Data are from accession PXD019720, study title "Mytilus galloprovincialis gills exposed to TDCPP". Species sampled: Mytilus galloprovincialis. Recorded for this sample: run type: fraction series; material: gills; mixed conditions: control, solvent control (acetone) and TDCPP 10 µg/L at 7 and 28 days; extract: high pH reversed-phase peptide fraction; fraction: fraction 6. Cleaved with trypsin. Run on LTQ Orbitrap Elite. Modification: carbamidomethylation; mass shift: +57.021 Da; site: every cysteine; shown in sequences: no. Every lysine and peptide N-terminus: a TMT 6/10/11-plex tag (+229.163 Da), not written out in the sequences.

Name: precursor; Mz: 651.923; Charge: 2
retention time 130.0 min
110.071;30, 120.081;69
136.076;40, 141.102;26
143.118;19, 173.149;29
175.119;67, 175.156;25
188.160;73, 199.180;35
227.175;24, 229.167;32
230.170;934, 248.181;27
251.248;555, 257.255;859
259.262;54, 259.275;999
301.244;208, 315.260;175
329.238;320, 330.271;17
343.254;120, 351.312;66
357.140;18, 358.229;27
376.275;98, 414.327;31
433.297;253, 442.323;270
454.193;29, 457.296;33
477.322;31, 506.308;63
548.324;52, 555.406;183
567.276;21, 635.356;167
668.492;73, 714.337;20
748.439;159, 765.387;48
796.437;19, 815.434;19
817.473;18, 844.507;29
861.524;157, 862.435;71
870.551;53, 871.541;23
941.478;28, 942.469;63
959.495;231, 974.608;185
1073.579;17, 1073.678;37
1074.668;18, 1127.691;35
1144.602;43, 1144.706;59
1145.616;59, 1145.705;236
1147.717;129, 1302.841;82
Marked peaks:
376.275  y1 +K
433.297  y2 +G
548.324  y3 +D
635.356  y4 +S
748.439  y5 +L
861.524  y6 +L
974.608  y7 +I
329.238  b1 +V
442.323  b2 +I
555.406  b3 +L
668.492  b4 +L
870.551  b6 +SD
301.244  a1
414.327  a2
1302.841  parent
230.170  intact tag
ID: VILLSDGK
Assignment confidence: 99%
PTMs: only the fixed ones | Theoretical neutral mass: 1301.8324 Da | Matched intensity: 40% | Bond coverage: 7 of 7 | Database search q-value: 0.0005 | Species: Mytilus galloprovincialis | Measured neutral mass: 1301.831 Da